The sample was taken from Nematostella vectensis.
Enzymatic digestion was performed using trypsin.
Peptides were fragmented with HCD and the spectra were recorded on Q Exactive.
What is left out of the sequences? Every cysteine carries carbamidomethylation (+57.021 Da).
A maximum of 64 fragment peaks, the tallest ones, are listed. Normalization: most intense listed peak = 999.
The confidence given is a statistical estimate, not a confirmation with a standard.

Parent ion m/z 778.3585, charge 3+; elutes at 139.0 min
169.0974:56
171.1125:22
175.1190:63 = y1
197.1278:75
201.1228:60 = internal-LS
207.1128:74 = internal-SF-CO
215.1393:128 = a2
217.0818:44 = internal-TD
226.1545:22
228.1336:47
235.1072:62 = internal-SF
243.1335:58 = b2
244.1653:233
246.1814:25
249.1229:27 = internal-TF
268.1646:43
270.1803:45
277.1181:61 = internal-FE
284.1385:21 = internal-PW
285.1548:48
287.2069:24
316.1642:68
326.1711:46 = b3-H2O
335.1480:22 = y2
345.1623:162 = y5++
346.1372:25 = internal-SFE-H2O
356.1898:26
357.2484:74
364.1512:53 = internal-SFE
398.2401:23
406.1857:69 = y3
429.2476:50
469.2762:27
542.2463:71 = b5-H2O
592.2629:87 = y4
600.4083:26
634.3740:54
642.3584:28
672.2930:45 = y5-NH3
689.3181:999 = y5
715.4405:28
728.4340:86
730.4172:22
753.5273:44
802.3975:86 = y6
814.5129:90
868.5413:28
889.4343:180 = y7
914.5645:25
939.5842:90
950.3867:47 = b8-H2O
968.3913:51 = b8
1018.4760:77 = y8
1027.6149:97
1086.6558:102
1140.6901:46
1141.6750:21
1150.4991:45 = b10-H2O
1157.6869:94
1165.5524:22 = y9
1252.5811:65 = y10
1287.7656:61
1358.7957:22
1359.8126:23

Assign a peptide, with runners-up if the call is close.
EITDTCTFLSFESLPWACR
Match probability: 99%

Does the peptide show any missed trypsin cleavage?
No, none.

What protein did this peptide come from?
Opine dehydrogenase domain-containing protein (NEMVEDRAFT_v1g179381, A7RLH1), residues 134 to 152.

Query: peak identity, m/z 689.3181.
The peak at m/z 689.3181 belongs to y5, i.e. the last 5 residues (PWACR), charge 1+.